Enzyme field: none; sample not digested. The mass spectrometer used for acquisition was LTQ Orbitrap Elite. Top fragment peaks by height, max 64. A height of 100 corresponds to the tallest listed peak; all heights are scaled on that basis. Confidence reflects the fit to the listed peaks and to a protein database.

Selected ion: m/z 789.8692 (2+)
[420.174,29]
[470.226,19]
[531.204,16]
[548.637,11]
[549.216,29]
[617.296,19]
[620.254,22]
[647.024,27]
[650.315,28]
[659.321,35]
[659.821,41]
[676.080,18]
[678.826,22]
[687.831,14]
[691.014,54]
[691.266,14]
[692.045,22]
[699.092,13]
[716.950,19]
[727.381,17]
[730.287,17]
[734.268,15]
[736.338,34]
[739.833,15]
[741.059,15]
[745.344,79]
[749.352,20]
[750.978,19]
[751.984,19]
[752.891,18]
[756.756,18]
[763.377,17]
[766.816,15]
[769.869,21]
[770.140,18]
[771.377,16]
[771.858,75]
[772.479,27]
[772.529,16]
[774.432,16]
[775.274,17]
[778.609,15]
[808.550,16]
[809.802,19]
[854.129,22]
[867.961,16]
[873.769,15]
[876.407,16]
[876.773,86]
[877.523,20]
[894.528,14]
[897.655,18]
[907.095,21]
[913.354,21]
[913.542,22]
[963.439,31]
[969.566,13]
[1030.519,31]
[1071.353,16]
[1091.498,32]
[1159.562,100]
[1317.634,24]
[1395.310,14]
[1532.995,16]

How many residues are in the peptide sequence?
16 residues.

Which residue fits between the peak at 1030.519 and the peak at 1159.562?
That is a gap of 129.043, so it matches glutamate (E) (residue mass 129.043).

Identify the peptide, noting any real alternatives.
DASTLQSQKAEGTGDA
Confidence: firm
Runners-up: nothing close

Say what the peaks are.
420.174 y5, 549.216 y6, 620.254 y7, 876.407 y9, 963.439 y10, 1091.498 y11, 1030.519 b10, 1159.562 b11, 1317.634 b13, 659.321 b13^2+, 687.831 b14^2+, 745.344 b15^2+, 531.204 y6-18, 470.226 b5-18, 650.315 b13-18^2+, 678.826 b14-18^2+, 736.338 b15-18^2+, 659.821 b13^2+ iso1

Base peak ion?
What appears at m/z 1159.562 is b11, namely the first 11 residues (DASTLQSQKAE), charge 1+.

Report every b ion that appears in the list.
b10, b11, b13, b14 and b15.